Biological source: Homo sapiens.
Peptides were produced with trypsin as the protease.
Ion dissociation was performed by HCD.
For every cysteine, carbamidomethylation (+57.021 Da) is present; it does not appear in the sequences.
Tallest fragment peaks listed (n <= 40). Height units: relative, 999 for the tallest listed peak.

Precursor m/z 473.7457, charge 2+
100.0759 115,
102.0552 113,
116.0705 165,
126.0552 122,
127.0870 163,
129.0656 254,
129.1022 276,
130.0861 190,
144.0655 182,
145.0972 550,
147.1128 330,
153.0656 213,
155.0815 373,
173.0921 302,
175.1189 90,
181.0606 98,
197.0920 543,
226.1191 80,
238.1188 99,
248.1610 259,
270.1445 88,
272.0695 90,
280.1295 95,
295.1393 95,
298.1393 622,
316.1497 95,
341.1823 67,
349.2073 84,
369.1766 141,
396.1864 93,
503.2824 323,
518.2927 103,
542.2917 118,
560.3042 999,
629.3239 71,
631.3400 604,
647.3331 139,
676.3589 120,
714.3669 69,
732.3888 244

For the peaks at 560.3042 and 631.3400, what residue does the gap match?
The separation is 71.0358, consistent with alanine (A) at residue mass 71.0371.

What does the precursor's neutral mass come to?
In daltons, 945.477, from (m/z − 1.00728) × 2.

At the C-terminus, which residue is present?
Lysine (K).

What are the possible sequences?
(+42.01)-TATAGPGTTK
Probability correct: 99%

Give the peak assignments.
{"147.1128": "y1", "248.1610": "y2", "349.2073": "y3", "503.2824": "y5", "560.3042": "y6", "631.3400": "y7", "732.3888": "y8", "144.0655": "b1", "316.1497": "b3", "129.1022": "y1-H2O", "130.0861": "y1-NH3", "542.2917": "y6-H2O", "197.0920": "b2-H2O", "298.1393": "b3-H2O", "369.1766": "b4-H2O", "116.0705": "a1", "127.0870": "int(GP-CO)", "129.0656": "int(AG)", "145.0972": "int(AT-CO)", "155.0815": "int(GP)", "173.0921": "int(AT)", "226.1191": "int(AGP)"}

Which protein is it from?
Microtubule-associated protein 1B (MAP1B, P46821), residues 2334 to 2343.

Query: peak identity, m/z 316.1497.
Identity of m/z 316.1497: b3 - the first 3 residues (TAT), charge 1+.

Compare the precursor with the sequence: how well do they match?
The error is +0.1 ppm, given a calculated m/z of 473.7456.